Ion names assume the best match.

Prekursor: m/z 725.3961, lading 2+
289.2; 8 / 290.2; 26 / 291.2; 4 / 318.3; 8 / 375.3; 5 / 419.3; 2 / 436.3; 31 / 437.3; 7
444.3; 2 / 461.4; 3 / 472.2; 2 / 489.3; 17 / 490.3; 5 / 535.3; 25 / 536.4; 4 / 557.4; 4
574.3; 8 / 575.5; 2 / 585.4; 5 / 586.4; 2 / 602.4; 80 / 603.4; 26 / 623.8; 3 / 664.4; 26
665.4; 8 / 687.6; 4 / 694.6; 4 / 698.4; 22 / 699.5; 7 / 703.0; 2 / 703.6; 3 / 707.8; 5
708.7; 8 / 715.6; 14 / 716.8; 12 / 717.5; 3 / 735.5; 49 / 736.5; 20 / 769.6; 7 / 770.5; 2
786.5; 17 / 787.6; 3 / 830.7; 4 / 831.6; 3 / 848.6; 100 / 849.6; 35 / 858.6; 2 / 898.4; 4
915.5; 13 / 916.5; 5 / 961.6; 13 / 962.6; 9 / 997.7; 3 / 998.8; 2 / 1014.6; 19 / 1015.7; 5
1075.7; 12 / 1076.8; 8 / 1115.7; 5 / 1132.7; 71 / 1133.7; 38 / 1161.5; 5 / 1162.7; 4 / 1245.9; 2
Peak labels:
| m/z | ion |
|---|---|
| 289.2 | y2 +NR |
| 436.3 | y3 +F |
| 535.3 | y4 +V |
| 664.4 | y5 +E |
| 735.5 | y6 +A |
| 848.6 | y7 +I |
| 961.6 | y8 +I |
| 1075.7 | y9 +N |
| 1132.7 | y10 +G |
| 1245.9 | y11 +L |
| 318.3 | b2 +[Carbamidomethyl]-FL |
| 375.3 | b3 +G |
| 489.3 | b4 +N |
| 602.4 | b5 +I |
| 715.6 | b6 +I |
| 786.5 | b7 +A |
| 915.5 | b8 +E |
| 1014.6 | b9 +V |
| 419.3 | y3-NH3 |
| 717.5 | y6-H2O |
| 830.7 | y7-H2O |
| 1115.7 | y10-NH3 |
| 472.2 | b4-NH3 |
| 585.4 | b5-NH3 |
| 698.4 | b6-NH3 |
| 769.6 | b7-NH3 |
| 997.7 | b9-NH3 |
| 290.2 | a2 |
| 461.4 | a4 |
| 574.3 | a5 |
| 687.6 | a6 |
| 437.3 | y3 M+1 |
| 490.3 | b4 M+1 |
| 536.4 | y4 M+1 |
| 586.4 | b5-NH3 M+1 |
| 603.4 | b5 M+1 |
| 665.4 | y5 M+1 |
| 699.5 | b6-NH3 M+1 |
| 736.5 | y6 M+1 |
| 770.5 | b7-NH3 M+1 |
| 787.6 | b7 M+1 |
| 849.6 | y7 M+1 |
| 916.5 | b8 M+1 |
| 962.6 | y8 M+1 |
| 998.8 | b9-NH3 M+1 |
| 1015.7 | b9 M+1 |
| 1076.8 | y9 M+1 |
| 1133.7 | y10 M+1 |
Leading candidate: [Carbamidomethyl]-FLGNIIAEVFNR
Posterior probability: 85%
Other contenders: none of these (15%)
Error: +0.0 ppm | Matched intensity: 92% | Neutral mass: 1448.778 Da | Residues the ladder does not order: N11-R12

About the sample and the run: The sample was obtained from Staphylococcus aureus subsp. aureus str. Newman. Conditions of this sample: strain: Newman; material: cells; medium: chemically defined medium without methionine; treatment: methionine addition after methionine deprivation; dose: 10 mM methionine; time: 240 min after methionine addition; method: Orbitrap Elite, label-free. Proteolysis was carried out with trypsin. Fragmentation mode: CID. Fragments were measured at unit resolution, so match them within 0.5 m/z.